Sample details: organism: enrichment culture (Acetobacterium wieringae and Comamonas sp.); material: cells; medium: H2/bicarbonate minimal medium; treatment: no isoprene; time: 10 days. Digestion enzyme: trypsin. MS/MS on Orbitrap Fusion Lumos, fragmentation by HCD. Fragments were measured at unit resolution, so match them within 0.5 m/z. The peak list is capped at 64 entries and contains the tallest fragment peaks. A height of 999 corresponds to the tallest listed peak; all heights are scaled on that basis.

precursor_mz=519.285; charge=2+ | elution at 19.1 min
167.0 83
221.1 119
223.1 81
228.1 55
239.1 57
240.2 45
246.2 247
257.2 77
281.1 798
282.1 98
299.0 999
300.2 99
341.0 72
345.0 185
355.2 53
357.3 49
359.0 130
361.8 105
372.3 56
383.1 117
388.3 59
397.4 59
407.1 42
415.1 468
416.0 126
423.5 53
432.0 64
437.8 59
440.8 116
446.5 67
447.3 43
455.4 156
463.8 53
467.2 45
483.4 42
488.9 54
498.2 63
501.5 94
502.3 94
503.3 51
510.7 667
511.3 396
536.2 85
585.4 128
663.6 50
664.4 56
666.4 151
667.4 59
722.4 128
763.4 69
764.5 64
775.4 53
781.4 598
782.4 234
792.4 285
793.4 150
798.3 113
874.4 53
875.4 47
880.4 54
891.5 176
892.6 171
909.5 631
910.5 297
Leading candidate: KKDYQEVK (99%)
Monoisotopic mass: 1036.5553 Da
Backbone bonds with an ion: 5 of 7
Order not shown by the fragments: Y4-E6
Assigned peaks:
y(2)-H2O+	228.1
y(2)+	246.2
b(2)+	257.2
b(3)-NH3+	355.2
y(3)-H2O+	357.3
b(3)+	372.3
y(7)++	455.4
p-H2O++	510.7
y(5)+	666.4
y(5)+ 13C	667.4
y(6)-H2O+	763.4
b(6)-NH3+	775.4
y(6)+	781.4
y(6)+ 13C	782.4
b(6)+	792.4
b(6)+ 13C	793.4
b(7)-NH3+	874.4
b(7)+	891.5
y(7)+	909.5
y(7)+ 13C	910.5